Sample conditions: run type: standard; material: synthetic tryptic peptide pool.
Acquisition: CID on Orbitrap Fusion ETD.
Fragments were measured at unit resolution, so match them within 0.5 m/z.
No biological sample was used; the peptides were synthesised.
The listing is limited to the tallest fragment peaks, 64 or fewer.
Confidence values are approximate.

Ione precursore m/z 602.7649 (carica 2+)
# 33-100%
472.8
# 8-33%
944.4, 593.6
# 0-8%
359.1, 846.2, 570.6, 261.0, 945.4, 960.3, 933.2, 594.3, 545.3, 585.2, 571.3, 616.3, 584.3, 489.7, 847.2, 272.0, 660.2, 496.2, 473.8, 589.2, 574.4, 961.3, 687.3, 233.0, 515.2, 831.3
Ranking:
  MEPC[Carbamidomethyl]AAWSPR [99%]
Calculated mass: 1203.5165 Da
Share of listed intensity explained: 80%
Bond coverage: 4 of 9
Neutral mass: 1203.515 Da
Annotation:
| m/z | ion |
|---|---|
| 472.8 | y8++ |
| 944.4 | y8 |
| 593.6 | precursor-H2O++ |
| 359.1 | y3 |
| 846.2 | b7 |
| 261.0 | b2 |
| 945.4 | y8 isotope |
| 933.2 | b8 |
| 545.3 | y4 |
| 847.2 | b7 isotope |